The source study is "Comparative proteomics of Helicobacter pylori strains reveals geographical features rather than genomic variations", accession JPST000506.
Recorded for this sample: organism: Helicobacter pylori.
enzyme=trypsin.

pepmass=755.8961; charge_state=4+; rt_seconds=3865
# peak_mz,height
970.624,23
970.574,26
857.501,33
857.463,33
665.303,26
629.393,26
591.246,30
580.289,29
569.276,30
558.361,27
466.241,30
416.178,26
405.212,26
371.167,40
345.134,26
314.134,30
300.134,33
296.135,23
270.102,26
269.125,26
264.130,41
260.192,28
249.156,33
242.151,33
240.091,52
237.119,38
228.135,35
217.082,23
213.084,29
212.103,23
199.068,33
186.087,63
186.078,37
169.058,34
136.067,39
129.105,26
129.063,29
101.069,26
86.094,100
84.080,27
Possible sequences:
1) GQTYSEQAIQYLQGQQNILNNAANLLK | 60%
Neutral mass: 3019.555 Da
Labelled peaks: 86.09 -> L/I immonium | 186.09 -> b2 | 371.17 -> internal-QQN | 169.06 -> b2-17 | 300.13 -> internal-NNA | 857.50 -> y8 | 260.19 -> y2 | 84.08 -> K-17 immonium | 558.36 -> y5 | 129.11 -> y1-18 | 101.07 -> Q immonium | 269.13 -> b3-18 | 270.10 -> b3-17 | 345.13 -> internal-SEQ | 405.21 -> internal-IQY | 416.18 -> internal-SEQA | 629.39 -> y6 | 970.57 -> y9